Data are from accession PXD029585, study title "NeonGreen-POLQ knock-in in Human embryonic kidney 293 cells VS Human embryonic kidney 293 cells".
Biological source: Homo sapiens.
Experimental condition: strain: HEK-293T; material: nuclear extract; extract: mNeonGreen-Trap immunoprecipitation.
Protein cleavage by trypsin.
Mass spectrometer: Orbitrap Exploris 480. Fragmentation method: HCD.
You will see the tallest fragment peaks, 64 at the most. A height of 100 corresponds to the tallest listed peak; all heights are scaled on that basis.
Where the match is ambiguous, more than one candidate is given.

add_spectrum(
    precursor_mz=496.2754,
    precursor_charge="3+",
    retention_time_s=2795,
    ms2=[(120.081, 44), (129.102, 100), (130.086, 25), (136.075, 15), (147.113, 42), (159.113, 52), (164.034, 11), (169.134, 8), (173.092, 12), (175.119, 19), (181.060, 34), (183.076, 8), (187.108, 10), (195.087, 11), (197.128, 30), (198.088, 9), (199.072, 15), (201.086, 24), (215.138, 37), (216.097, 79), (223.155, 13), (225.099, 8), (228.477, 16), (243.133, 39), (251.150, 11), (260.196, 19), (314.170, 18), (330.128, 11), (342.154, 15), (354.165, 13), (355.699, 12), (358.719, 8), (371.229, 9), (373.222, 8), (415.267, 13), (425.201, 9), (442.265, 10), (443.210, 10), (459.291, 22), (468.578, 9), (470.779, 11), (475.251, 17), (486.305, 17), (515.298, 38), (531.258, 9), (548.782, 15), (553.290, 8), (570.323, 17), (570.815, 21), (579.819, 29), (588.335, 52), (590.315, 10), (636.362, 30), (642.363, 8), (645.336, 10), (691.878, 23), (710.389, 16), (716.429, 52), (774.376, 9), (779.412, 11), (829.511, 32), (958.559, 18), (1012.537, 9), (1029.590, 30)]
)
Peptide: SQLEAEIKEAQLK
Certainty: 0.99
Modifications: none; Chemical formula: C64H111N17O23; Calculated monoisotopic mass: 1485.8039 Da; Mass error: +0.3 ppm; Share of listed intensity explained: 63%; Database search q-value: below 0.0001; Measured neutral mass: 1485.804 Da; Residues whose order the peaks leave open: S1-Q2, A10-Q11
Fragment matches: y1 147.11; y2 260.20; y4 459.29; y5 588.34; y6 716.43; y6^2+ 358.72; y7 829.51; y8 958.56; y9 1029.59; y9^2+ 515.30; y10^2+ 579.82; y11^2+ 636.36; b2 216.10; y1-H2O 129.10; y1-NH3 130.09; y3-NH3 371.23; y4-NH3 442.27; y5-H2O 570.32; y8-H2O^2+ 470.78; y10-H2O^2+ 570.82; y12-NH3^2+ 691.88; b2-H2O 198.09; b2-NH3 199.07; internal EA-CO 173.09; internal EA-H2O 183.08; internal EA 201.09; internal LE-CO 215.14; internal LE 243.13; internal LEA 314.17; internal EAE 330.13; internal LEAE 443.21